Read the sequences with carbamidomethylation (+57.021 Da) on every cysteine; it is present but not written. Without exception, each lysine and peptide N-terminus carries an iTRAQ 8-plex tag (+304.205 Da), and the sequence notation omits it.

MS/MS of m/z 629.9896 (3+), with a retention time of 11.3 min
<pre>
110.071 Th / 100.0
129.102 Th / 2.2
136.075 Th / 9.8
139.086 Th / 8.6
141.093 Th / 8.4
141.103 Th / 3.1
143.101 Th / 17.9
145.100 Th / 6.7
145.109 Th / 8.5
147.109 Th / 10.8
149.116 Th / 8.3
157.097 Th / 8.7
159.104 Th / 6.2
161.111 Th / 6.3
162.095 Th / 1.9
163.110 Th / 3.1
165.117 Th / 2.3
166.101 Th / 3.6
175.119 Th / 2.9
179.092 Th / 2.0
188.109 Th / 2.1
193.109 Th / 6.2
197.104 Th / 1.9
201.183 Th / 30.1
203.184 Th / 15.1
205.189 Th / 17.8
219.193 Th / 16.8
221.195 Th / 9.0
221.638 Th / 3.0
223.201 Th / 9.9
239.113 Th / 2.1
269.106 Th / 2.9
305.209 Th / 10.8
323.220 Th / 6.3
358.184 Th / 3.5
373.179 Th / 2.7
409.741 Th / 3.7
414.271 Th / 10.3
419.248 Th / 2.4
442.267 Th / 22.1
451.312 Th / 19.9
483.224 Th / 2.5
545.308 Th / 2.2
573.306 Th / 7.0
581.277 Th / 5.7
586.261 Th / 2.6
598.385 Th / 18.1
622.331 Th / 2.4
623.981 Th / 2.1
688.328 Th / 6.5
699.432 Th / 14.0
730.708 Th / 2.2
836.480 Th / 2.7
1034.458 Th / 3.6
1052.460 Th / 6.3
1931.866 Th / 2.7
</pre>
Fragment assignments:
| m/z | ion |
|---|---|
| 110.071 | immonium H |
| 136.075 | immonium Y |
| 221.638 | b1 2+ |
| 239.113 | internal HT |
| 305.209 | tag ion |
| 373.179 | b4 2+ |
| 409.741 | y4-H2O 2+ |
| 414.271 | a1 |
| 442.267 | b1 |
| 451.312 | y1 |
| 483.224 | b6 2+ |
| 545.308 | a2 |
| 573.306 | b2 |
| 586.261 | b8-H2O 2+ |
| 598.385 | y2 |
| 623.981 | parent-H2O 3+ |
| 688.328 | b3 |
| 699.432 | y3 |
| 836.480 | y4 |
| 1034.458 | b7-H2O |
| 1052.460 | b7 |
Likeliest peptide: HMN(deam)GYGSHTFK (99%)
Modified residues: deamidation on N3; Calculated mass: 1886.9559 Da; Precursor mass error: -4.7 ppm; Explained intensity: 50%; Bond coverage: 9 of 10; Precursor neutral mass: 1886.947 Da; Order not fixed by the main ion series: Y5-G6

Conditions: Derived from Ctenopharyngodon idella. Grass carp were immunised with a targeted-epitope gene vaccine against Vibrio mimicus and the host proteome was compared with a control using iTRAQ labelling. The samples were the same as those used for RNA sequencing. Proteolysis was carried out with trypsin. The data come from Q Exactive.